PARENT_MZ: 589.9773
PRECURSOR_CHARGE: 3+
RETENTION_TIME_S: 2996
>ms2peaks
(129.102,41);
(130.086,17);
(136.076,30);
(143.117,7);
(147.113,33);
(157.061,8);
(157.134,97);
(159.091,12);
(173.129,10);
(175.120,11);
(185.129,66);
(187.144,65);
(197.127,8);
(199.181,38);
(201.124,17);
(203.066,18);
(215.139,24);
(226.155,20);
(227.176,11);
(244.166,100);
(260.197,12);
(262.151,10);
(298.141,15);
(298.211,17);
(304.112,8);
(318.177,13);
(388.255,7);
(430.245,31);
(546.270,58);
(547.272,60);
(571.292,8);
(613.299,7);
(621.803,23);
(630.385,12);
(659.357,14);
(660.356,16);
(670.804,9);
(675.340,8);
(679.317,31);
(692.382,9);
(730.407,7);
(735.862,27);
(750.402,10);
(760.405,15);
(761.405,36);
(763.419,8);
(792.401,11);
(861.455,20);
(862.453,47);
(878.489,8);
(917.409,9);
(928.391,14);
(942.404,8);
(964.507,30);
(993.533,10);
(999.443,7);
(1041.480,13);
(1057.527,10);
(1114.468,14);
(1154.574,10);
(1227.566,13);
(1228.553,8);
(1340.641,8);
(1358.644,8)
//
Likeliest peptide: ALILDGQNNHYVWPK
Confidence: low, 50%
Not ruled out: ALIIDGQNNHYVWPK [low, 50%]
The sequence fits with Ile and with Leu.
Measured neutral mass: 1766.910 Da
Fragment ions (first sequence): y(1)-H2O at 129.102; y(1)-NH3 at 130.086; imm(Y) at 136.076; y(1) at 147.113; a(2) at 157.134; imm(W) at 159.091; b(2) at 185.129; y(2)-H2O at 226.155; y(2) at 244.166; b(3) at 298.211; y(3) at 430.245; int(YVWP) at 546.270; y(10)-NH3²⁺ at 613.299; y(10)²⁺ at 621.803; y(11)-NH3²⁺ at 670.804; y(11)²⁺ at 679.317; y(5) at 692.382; y(12)²⁺ at 735.862; y(13)²⁺ at 792.401; y(8) at 1057.527

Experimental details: The sample was obtained from Maribacter sp. MAR_2009_72. Sample conditions: strain: MAR_2009_72 (DSM 29384); material: cells; medium: HaHa_100V with 0.3 g/L casamino acids; treatment: galactose; dose: 2 g/L; time: harvest at OD600 0.25. Cleaved with trypsin. Acquisition details: instrument Q Exactive HF, fragmentation HCD.